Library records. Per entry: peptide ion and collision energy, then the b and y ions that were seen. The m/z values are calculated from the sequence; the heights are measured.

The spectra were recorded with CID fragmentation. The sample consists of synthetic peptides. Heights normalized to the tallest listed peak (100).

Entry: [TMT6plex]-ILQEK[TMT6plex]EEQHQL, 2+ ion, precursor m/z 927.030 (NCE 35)
mz=343.2543 int=5 b1+
mz=397.2194 int=4 y3+
mz=456.3383 int=5 b2+
mz=525.2780 int=1 y4+
mz=584.3969 int=5 b3+
mz=600.3737 int=3 b6++
mz=654.3206 int=2 y5+
mz=664.8950 int=10 b7++
mz=713.4395 int=8 b4+
mz=728.9242 int=17 b8++
mz=755.9068 int=5 y10++
mz=783.3632 int=20 y6+
mz=797.4537 int=66 b9++
mz=861.4830 int=100 b10++
mz=1070.6974 int=4 b5+
mz=1140.6211 int=10 y7+
mz=1199.7400 int=9 b6+
mz=1269.6637 int=4 y8+
mz=1328.7826 int=14 b7+
mz=1397.7222 int=4 y9+
mz=1456.8412 int=15 b8+
mz=1510.8063 int=8 y10+
mz=1593.9000 int=2 b9+

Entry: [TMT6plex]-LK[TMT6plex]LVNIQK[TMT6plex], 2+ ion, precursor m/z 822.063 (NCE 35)
mz=343.2543 int=18 b1+
mz=376.2757 int=61 y1+
mz=415.7685 int=2 y5++
mz=456.8360 int=9 b4++
mz=472.3105 int=2 y6++
mz=504.3343 int=55 y2+
mz=513.8574 int=24 b5++
mz=570.3995 int=16 b6++
mz=617.4184 int=40 y3+
mz=634.4288 int=23 b7++
mz=650.9395 int=67 y7++
mz=700.5121 int=91 b2+
mz=731.4613 int=100 y4+
mz=830.5297 int=39 y5+
mz=912.6647 int=76 b4+
mz=943.6138 int=76 y6+
mz=1026.7075 int=77 b5+
mz=1139.7916 int=66 b6+
mz=1267.8502 int=67 b7+
mz=1300.8717 int=40 y7+

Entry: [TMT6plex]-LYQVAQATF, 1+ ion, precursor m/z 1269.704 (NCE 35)
mz=506.3176 int=11 b2+
mz=634.3762 int=41 b3+
mz=733.4446 int=47 b4+
mz=804.4817 int=47 b5+
mz=927.4570 int=1 y8+
mz=932.5403 int=90 b6+
mz=1003.5774 int=100 b7+
mz=1104.6251 int=71 b8+

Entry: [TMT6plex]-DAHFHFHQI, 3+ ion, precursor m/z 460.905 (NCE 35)
mz=260.1605 int=5 y2+
mz=277.1502 int=10 b3++
mz=341.1770 int=8 y5++
mz=345.1971 int=26 b1+
mz=350.6844 int=7 b4++
mz=397.2194 int=10 y3+
mz=414.7112 int=15 y6++
mz=416.2343 int=23 b2+
mz=419.2139 int=23 b5++
mz=492.7481 int=10 b6++
mz=518.7592 int=20 y8++
mz=544.2878 int=7 y4+
mz=553.2932 int=21 b3+
mz=561.2775 int=100 b7++
mz=625.3068 int=25 b8++
mz=681.3467 int=10 y5+
mz=700.3616 int=8 b4+
mz=828.4152 int=2 y6+
mz=837.4205 int=2 b5+
mz=984.4889 int=3 b6+